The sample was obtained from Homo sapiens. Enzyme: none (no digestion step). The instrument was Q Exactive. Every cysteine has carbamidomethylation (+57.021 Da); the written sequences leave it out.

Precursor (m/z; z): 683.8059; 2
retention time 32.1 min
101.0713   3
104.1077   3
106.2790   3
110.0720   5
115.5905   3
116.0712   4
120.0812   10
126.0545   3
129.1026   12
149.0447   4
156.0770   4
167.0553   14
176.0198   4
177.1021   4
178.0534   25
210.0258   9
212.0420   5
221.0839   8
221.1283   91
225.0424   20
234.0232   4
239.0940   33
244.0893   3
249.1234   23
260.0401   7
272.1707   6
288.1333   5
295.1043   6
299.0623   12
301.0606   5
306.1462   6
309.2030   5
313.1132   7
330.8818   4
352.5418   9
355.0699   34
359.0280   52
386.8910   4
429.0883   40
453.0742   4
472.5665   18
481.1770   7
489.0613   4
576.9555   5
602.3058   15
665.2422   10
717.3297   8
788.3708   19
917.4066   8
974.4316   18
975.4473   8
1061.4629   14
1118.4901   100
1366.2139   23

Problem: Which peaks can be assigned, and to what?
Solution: 116.0712 is y1, 120.0812 is imm F, 221.1283 is a2, 249.1234 is b2, 272.1707 is y2, 288.1333 is b3-H2O, 306.1462 is b3, 602.3058 is y5, 717.3297 is y6, 788.3708 is y7, 917.4066 is y8, 974.4316 is y9, 1061.4629 is y10, 1118.4901 is y11

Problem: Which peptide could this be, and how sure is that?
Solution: TFGSGEADCGLRP (secure, 99%)

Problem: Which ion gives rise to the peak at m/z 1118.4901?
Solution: The identity of the m/z 1118.4901 peak is y11: the last 11 residues (GSGEADCGLRP), charge 1+.

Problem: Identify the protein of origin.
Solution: Prothrombin (F2, P00734), residues 328 to 340.